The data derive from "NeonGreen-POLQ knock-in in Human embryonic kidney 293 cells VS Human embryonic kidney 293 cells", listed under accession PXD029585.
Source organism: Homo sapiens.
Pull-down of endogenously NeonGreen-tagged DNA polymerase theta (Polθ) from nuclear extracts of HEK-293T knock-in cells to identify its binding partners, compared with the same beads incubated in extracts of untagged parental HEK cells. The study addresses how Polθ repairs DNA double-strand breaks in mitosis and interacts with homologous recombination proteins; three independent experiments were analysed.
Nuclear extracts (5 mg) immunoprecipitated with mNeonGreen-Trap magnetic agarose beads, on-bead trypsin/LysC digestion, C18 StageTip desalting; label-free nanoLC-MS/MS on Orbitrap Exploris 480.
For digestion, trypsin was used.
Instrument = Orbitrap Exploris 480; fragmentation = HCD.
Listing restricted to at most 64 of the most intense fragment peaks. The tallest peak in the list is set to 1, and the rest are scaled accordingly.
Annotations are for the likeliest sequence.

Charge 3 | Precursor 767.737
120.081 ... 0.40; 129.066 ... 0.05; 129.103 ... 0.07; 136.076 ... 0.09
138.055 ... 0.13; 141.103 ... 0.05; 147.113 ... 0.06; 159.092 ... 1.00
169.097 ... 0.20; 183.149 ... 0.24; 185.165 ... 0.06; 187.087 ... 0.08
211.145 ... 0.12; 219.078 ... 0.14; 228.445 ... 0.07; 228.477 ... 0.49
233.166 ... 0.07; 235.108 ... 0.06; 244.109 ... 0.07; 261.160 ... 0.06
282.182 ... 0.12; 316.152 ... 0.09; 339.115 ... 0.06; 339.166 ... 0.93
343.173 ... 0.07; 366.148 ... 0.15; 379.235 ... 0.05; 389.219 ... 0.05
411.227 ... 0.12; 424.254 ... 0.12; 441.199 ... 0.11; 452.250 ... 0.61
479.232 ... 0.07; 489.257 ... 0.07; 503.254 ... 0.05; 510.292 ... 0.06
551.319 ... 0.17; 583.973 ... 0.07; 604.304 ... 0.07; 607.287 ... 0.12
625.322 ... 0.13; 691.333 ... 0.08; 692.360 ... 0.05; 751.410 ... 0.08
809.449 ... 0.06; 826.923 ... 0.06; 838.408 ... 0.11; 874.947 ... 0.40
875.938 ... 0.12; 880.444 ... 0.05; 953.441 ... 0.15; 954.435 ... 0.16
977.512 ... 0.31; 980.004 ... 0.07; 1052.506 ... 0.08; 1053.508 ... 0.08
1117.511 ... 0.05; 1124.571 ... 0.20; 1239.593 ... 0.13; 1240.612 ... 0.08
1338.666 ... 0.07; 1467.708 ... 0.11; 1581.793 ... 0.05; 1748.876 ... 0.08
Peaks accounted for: y_1 +K = 147.113, y_6 = 751.410, y_7 +E = 880.444, y_8 +P = 977.512, y_8²⁺ = 489.257, y_9 +F = 1124.571, y_10 +D = 1239.593, y_11 +V = 1338.666, y_12 +E = 1467.708, y_15 +PAI = 1748.876, y_15²⁺ = 874.947, y_17²⁺ +PL = 980.004, b_3 +VGW = 343.173, a_2 = 129.103, int(LPA) = 282.182, int(PLPA) = 379.235, int(PAIEV) = 510.292, int(PAIEVD) = 625.322, imm(F) = 120.081, imm(Y) = 136.076, imm(W) = 159.092
Best hit: VGWPLPAIEVDFPEGIDRYK
Assignment confidence: 99%
Cleavages seen: 10 of 19; Source protein: Probable ATP-dependent RNA helicase DHX37 (DHX37, Q8IY37); Location: 1043-1062; Neutral mass: 2300.189 Da
Probable co-eluting peptide: AM(+15.99)FLQPDLDSLVDFSTNNQK, charge 3, m/z 767.04; its peaks: b_2 = 219.078, b_3 = 366.148, b_4 = 479.232, y_4 = 503.254, y_5 = 604.304, b_5 = 607.287, y_6 = 691.333, y_7 = 838.408